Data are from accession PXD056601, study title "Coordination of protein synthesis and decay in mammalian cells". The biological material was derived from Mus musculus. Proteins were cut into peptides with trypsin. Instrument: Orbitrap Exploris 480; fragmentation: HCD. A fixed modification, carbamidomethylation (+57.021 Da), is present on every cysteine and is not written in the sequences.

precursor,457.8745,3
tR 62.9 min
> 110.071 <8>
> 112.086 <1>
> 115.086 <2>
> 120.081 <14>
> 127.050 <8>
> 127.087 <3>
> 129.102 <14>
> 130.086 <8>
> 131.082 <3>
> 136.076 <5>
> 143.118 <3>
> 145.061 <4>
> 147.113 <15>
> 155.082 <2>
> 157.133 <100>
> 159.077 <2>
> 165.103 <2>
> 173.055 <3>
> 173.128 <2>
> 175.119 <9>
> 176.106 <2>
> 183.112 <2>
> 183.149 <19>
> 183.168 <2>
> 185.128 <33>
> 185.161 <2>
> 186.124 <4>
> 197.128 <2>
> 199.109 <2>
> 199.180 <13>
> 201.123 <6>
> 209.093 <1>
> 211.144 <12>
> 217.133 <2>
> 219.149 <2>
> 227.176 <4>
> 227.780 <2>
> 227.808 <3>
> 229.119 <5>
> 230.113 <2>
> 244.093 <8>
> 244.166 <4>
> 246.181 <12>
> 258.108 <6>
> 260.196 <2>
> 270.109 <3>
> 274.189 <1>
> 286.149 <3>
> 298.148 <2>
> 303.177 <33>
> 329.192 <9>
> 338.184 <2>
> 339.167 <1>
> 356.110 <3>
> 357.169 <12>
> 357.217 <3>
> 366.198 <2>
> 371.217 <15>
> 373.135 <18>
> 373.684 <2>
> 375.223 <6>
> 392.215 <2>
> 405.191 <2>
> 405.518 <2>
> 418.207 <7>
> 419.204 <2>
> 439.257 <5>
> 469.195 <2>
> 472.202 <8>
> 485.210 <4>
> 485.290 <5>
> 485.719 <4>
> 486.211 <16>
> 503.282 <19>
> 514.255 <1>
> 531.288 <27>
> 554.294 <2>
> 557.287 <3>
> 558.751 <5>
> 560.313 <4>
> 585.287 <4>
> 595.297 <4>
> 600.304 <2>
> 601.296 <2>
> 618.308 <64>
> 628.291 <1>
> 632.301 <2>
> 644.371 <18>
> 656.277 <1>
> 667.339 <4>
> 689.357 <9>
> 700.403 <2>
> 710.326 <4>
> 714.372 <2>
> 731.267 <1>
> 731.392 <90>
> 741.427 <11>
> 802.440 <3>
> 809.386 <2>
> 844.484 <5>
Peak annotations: y1 at 175.119; y3 at 329.192; y3^2+ at 165.103; y5 at 595.297; y5^2+ at 298.148; y6 at 710.326; y7 at 809.386; y7^2+ at 405.191; y8^2+ at 485.210; y9^2+ at 558.751; b2 at 159.077; a2 at 131.082; immonium H at 110.071; immonium R-17 at 112.086; immonium F at 120.081
Sequences that fit:
- TGPFCVDHEPGR (90%)
Modified residues: only the fixed ones; Intensity explained: 8%; Bond coverage: 8 of 11; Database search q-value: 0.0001; Protein: E3 ubiquitin-protein ligase UBR1 (Ubr1, O70481); Position in protein: 159-170; Organism: Mus musculus; Precursor neutral mass: 1370.602 Da; Residues the ladder does not order: T1-G2, H8-E9, P10-G11
Apparently also in the isolation window: GDPLLDQR, 2+, precursor 457.24. Ions: b2 at 173.055; b3 at 270.109; y2 at 303.177; y3 at 418.207; y4 at 531.288; y5 at 644.371; y6 at 741.427